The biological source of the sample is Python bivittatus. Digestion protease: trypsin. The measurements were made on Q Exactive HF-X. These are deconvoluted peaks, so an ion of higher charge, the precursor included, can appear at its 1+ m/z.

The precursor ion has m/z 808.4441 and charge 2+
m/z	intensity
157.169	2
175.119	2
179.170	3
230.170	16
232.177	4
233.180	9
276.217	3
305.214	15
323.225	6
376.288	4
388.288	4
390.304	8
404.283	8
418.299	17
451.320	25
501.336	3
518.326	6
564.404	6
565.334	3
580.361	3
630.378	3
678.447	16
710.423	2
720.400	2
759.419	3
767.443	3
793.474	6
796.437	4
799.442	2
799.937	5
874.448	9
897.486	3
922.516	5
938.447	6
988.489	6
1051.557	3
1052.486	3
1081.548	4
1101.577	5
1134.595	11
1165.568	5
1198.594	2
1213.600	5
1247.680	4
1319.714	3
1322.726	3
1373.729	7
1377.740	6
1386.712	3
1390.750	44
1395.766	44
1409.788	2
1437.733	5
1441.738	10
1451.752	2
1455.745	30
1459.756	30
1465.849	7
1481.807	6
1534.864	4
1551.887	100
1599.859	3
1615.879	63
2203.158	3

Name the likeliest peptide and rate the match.
[TMTpro]-LM[Oxidation]EEDNLK[TMTpro]
P(correct): 99%
Lower-ranked matches: nothing close

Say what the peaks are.
whole tag 305.214
a1 390.304
b1 418.299
y1 451.320
b2-CH4SO 501.336
y2 564.404
b2 565.334
b3-CH4SO 630.378
y3 678.447
b4-CH4SO 759.419
y4 793.474
precursor-H2O^2+ 799.442
precursor-NH3^2+ 799.937
b5-CH4SO 874.448
y5 922.516
b5 938.447
b6-CH4SO 988.489
y6 1051.557
b6 1052.486
b7-CH4SO 1101.577
y7-CH4SO 1134.595
b7 1165.568
y7 1198.594
precursor 1615.879

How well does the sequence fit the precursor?
Against the calculated m/z of 808.4465, the error is -2.9 ppm.

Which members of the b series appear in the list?
b1, b2, b5, b6 and b7.

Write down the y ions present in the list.
y1, y2, y3, y4, y5, y6 and y7.

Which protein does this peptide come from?
Paralemmin-1 (PALM, A0A9F2R5N4), residues 72 to 79.